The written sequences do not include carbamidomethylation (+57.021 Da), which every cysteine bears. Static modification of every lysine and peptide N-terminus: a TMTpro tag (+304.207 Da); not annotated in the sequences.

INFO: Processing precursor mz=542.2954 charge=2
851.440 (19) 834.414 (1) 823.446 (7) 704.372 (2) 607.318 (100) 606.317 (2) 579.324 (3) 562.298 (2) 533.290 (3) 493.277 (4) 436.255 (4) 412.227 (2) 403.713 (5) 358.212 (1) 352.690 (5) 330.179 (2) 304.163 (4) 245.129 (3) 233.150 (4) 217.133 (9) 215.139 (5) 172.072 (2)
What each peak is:
b3 607.318
b5 851.440
int(PF-28) 217.133
a5 823.446
y2-18 215.139
b1 436.255
y2 233.150
b2 493.277
prec-18^2+ 533.290
int(PF) 245.129
a3 579.324
b4 704.372
int(GN) 172.072
b5-17 834.414
int(PFL) 358.212
Best hit: MGNPFLT
Assignment confidence: 0.98
PTMs: only the fixed ones; Molecular formula: C43[13C]7H79N9[15N]2O13S; Mass error: +0.7 ppm; Explained intensity: 89%; Bonds covered: 5 of 6; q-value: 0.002; Protein: Beta-adrenergic receptor kinase 1 (Grk2, Q99MK8); Organism: Mus musculus; Neutral mass: 1082.576 Da; Peptide ends: one end was not made by the enzyme; Residues whose order the peaks leave open: L6-T7

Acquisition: Derived from Mus musculus. Experimental condition: extract: streptavidin-enriched biotinylated proteins; fraction: fraction 9. Proteins were subjected to digestion with trypsin. Fragmentation was carried out by HCD.